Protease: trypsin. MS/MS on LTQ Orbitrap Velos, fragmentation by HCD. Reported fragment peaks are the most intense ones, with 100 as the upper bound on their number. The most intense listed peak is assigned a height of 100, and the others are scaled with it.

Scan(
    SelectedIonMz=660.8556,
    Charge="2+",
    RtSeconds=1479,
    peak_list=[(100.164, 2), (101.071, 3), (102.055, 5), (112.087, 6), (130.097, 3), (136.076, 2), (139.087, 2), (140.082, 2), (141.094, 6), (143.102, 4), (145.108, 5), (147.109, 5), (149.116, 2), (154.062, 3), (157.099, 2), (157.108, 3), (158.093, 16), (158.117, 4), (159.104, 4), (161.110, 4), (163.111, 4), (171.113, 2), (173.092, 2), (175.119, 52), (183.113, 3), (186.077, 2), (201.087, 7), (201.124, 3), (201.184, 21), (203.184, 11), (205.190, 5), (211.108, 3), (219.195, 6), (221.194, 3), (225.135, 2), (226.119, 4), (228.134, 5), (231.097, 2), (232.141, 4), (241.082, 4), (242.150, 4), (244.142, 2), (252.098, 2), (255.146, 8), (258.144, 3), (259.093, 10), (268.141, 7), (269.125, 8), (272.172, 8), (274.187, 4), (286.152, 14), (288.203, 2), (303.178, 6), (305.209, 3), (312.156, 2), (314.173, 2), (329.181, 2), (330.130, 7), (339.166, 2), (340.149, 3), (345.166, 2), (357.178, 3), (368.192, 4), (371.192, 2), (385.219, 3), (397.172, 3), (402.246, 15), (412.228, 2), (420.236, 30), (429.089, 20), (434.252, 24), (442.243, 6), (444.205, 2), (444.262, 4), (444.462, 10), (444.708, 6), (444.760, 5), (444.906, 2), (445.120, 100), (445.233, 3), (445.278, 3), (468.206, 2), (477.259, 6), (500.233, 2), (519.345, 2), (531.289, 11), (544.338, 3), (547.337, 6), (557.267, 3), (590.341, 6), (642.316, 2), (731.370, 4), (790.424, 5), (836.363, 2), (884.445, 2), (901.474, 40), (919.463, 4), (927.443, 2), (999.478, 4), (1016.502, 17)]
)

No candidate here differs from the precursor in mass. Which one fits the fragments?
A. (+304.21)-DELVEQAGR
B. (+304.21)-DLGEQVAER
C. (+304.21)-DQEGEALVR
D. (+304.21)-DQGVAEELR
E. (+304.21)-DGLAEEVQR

It's E: (+304.21)-DGLAEEVQR. b and y ion matches: 5 for A, 5 for B, 4 for C, 4 for D and 11 for E.

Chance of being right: 99%
Peak identities:
| m/z | ion |
|---|---|
| 101.071 | immonium Q |
| 102.055 | immonium E |
| 112.087 | immonium R-17 |
| 157.108 | y1-18 |
| 158.093 | y1-17 |
| 175.119 | y1 |
| 242.150 | internal-GLA |
| 286.152 | y2-17 |
| 303.178 | y2 |
| 305.209 | tag ion |
| 314.173 | internal-LAE |
| 330.130 | internal-AEE |
| 357.178 | y6-18(2+) |
| 371.192 | internal-GLAE |
| 385.219 | y3-17 |
| 402.246 | y3 |
| 420.236 | b1 |
| 477.259 | b2 |
| 531.289 | y4 |
| 590.341 | b3 |
| 642.316 | y5-18 |
| 731.370 | y6 |
| 790.424 | b5 |
| 884.445 | y8-17 |
| 901.474 | y8 |
| 919.463 | b6 |